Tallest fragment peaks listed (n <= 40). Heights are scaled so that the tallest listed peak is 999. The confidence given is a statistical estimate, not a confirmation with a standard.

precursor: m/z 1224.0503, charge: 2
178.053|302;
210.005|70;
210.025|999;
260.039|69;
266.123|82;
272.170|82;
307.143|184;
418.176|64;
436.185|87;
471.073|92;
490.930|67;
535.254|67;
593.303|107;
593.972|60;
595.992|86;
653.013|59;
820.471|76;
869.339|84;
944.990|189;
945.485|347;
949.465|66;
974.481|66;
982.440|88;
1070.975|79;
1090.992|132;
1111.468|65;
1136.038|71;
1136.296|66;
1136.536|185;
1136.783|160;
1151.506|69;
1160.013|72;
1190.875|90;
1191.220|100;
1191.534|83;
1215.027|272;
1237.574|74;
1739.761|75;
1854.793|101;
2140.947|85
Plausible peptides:
1. HQVLN[Deamidated]DRDEEVELC[Carbamidomethyl]SSVEC[Carbamidomethyl]K [good]
Mods: deamidation on N5, carbamidomethylation on C14 and carbamidomethylation on C19
Chemical formula: C98H159N29O40S2
Calculated mass: 2446.0741 Da
Matched intensity: 28%
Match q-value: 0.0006
Taxon: Homo sapiens
Order not shown by the fragments: H1-Q2, V3-N5, R7-V11, C14-S16, C19-K20
Assigned peaks: 307.14: y2, 436.19: y3, 535.25: y4, 869.34: y7, 982.44: y8, 1111.47: y9, 1739.76: y14, 1854.79: y15, 266.12: b2, 593.30: b5, 2140.95: b18, 1070.98: b18++, 418.18: y3-H2O, 1215.03: prec-H2O++

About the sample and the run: Species listed for the study: Homo sapiens and Mus musculus. The digesting enzyme was trypsin. The peptides were measured on Q Exactive.